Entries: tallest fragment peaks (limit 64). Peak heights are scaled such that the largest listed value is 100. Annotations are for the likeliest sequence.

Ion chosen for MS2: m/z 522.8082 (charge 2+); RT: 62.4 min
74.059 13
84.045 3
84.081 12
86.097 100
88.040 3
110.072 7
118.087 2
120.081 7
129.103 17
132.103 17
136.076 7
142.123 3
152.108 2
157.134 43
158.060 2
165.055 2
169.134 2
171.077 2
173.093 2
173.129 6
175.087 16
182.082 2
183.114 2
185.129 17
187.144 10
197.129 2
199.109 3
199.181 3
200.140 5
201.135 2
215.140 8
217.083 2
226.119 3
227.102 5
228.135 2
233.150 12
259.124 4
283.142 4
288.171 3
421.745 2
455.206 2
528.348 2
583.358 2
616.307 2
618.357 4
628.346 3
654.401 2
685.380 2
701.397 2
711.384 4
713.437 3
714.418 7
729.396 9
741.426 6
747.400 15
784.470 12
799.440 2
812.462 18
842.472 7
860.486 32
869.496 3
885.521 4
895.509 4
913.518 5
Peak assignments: y1 +L = 132.103 | y2 +T = 233.150 | y6 = 618.357 | y7 +E = 747.400 | y8 +L = 860.486 | b2 +AL = 185.129 | b5 +LER = 583.358 | b6 +A = 654.401 | b7 +S = 741.426 | b8 +A = 812.462 | b9 +T = 913.518 | y2-H2O = 215.140 | y7-H2O = 729.396 | y8-H2O = 842.472 | y8-H2O^2 = 421.745 | b9-H2O = 895.509 | a2 = 157.134 | a7 = 713.437 | a8 = 784.470 | a9 = 885.521 | int(AT) = 173.093 | imm. E-H2O = 84.045 | imm. L/I = 86.097
Peptide: ALLERASATL
Conf.: 99%
Modified residues: none; Chemical formula: C45H81N13O15; Error: +4.1 ppm; Share of listed intensity explained: 64%; Bonds covered: 8 of 9; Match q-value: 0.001; Taxon: Homo sapiens; Order not shown by the fragments: A1-L2

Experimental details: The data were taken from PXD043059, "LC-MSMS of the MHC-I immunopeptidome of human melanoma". Sample source (organism): Homo sapiens. The peptides under study were measured in the absence of a protease digestion step. Spectra were acquired on orbitrap.